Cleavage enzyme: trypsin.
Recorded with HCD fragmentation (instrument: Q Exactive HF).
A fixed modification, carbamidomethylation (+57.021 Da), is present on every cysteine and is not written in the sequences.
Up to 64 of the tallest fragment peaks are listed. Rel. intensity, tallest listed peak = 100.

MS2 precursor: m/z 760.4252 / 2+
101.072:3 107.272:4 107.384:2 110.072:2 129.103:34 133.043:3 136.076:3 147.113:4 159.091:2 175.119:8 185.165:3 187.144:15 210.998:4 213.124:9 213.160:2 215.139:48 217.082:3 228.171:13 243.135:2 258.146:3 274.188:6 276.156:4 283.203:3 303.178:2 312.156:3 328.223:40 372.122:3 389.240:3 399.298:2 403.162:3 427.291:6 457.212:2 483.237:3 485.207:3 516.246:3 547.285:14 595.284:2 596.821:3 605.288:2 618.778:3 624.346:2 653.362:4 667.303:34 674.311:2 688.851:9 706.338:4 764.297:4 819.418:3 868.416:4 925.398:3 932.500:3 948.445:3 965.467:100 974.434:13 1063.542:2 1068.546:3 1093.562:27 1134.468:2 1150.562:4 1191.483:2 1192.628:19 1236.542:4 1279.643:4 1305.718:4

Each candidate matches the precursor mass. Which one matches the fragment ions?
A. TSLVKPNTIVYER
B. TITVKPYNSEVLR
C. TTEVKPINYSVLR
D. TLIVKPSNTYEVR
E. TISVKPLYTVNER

D.

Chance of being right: 99%
Fragment assignments: {"136.076": "immonium Y", "175.119": "y1", "185.165": "internal IV-28", "187.144": "a2", "213.160": "internal IV", "215.139": "b2", "228.171": "internal VK", "274.188": "y2", "328.223": "b3", "399.298": "a4", "427.291": "b4", "483.237": "y8^2", "547.285": "y9^2", "596.821": "y10^2", "653.362": "y11^2", "868.416": "y7", "948.445": "y8-17", "965.467": "y8", "1093.562": "y9", "1192.628": "y10", "1305.718": "y11"}